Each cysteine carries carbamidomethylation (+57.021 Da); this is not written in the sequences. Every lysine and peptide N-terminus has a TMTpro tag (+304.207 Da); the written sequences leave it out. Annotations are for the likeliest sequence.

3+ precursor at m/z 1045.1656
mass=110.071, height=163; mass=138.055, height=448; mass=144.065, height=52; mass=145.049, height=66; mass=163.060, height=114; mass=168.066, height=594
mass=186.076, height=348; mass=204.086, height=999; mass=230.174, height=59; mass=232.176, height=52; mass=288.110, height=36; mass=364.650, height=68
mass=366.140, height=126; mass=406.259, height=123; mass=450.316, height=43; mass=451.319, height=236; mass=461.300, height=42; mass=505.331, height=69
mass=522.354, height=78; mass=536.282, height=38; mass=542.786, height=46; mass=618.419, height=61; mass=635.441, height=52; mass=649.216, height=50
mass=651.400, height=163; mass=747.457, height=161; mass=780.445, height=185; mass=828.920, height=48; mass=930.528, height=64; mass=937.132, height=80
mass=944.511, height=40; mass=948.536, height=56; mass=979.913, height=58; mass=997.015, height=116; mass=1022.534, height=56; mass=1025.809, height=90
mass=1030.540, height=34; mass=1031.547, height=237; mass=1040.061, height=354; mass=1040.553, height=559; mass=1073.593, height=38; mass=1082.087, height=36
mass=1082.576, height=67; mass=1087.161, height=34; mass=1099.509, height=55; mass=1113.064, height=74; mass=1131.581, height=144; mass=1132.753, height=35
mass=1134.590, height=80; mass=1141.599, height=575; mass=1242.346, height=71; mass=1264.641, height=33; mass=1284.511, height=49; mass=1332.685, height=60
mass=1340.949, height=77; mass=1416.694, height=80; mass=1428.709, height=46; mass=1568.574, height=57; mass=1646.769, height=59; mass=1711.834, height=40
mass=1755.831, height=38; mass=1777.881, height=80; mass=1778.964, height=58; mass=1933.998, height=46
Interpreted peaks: 138.055: ox HexNAc fragment | 144.065: ox HexNAc fragment | 168.066: ox HexNAc-2H2O | 186.076: ox HexNAc-H2O | 204.086: ox HexNAc | 366.140: ox HexHexNAc | 406.259: b1+ | 451.319: y1+ | 505.331: b2+ | 522.354: y2+ | 618.419: b3+ | 651.400: y3+ | 747.457: b4+ | 780.445: y4+ | 828.920: y12-NH3++ | 930.528: b6-H2O+ | 937.132: Y4+++ | 948.536: b6+ | 1030.540: y6+ | 1040.061: Y0++ | 1040.553: Y0++ isotope | 1131.581: y7+ | 1141.599: Y1++ | 1332.685: y9+ | 1428.709: b10+
Ranked matches:
#1 TVLEN[Glycan:HexNAc2Hex4]STSYEEAK (90%)
Monoisotopic mass: 3132.4729 Da
Intensity explained: 69%
Cleavages seen: 10 of 12
Protein's organism: Homo sapiens
Measured neutral mass: 3132.475 Da
Residues whose order the peaks leave open: N5-S6, S8-Y9

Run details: organism=Homo sapiens. Experimental condition: run type: fraction series; material: spinal cord tissue; extract: high-pH reversed-phase peptide fraction; fraction: 54. Proteins were digested with trypsin. The instrument was Orbitrap Astral, and the fragmentation method was HCD.